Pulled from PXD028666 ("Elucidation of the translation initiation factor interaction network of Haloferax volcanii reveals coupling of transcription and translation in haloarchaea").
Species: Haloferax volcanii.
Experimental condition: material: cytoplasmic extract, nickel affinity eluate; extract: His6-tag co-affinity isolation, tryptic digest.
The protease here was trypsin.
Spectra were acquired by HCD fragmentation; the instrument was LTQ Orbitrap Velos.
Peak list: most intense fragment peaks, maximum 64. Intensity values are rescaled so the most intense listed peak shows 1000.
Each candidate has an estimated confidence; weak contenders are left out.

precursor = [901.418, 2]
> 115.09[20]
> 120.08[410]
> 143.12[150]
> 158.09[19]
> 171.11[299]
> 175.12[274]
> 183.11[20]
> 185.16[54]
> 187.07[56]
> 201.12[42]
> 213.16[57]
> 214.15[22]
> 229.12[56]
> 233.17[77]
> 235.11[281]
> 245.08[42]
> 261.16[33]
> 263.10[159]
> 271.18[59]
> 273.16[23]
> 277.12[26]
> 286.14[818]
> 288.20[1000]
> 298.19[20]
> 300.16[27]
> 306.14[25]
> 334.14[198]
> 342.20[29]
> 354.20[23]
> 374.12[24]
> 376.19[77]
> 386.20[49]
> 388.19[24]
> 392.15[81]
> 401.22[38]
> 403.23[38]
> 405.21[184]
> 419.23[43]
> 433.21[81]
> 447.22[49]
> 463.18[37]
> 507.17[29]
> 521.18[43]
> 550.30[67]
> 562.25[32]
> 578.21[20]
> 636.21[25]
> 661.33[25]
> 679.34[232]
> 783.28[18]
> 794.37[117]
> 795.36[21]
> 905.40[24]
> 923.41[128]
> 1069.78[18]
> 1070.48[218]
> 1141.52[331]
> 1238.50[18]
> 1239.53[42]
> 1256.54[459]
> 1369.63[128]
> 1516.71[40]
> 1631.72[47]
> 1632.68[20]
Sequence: VADFIDAFEDEFDIR (confidence 99%)
Mods: none
Calculated monoisotopic mass: 1800.8206 Da
Backbone bonds with an ion: 13 of 14
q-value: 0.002
Protein: Alanine dehydrogenase (ala, A0A6C0UNH3)
Position in protein: 171-185
Species: Haloferax volcanii
Measured neutral mass: 1800.821 Da
Residues whose order the peaks leave open: V1-A2
Annotation:
F immonium 120.08
a2 143.12
y1-NH3 158.09
b2 171.11
y1 175.12
AD internal 187.07
ID-CO internal 201.12
ID internal 229.12
FI-CO internal 233.17
DF-CO internal 235.11
ED internal 245.08
FI internal 261.16
DF internal 263.10
y2-NH3 271.18
FE internal 277.12
b3 286.14
y2 288.20
IDA internal 300.16
ADF internal 334.14
EDE internal 374.12
DFI internal 376.19
y3-NH3 386.20
FED internal 392.15
y3 403.23
a4 405.21
b4 433.21
ADFI internal 447.22
DAFE internal 463.18
FEDE internal 521.18
y4 550.30
y9-H2O^2+ 562.25
y5 679.34
y6 794.37
y7-H2O 905.40
y7 923.41
y8 1070.48
y9 1141.52
y10-NH3 1239.53
y10 1256.54
y11 1369.63
y13 1631.72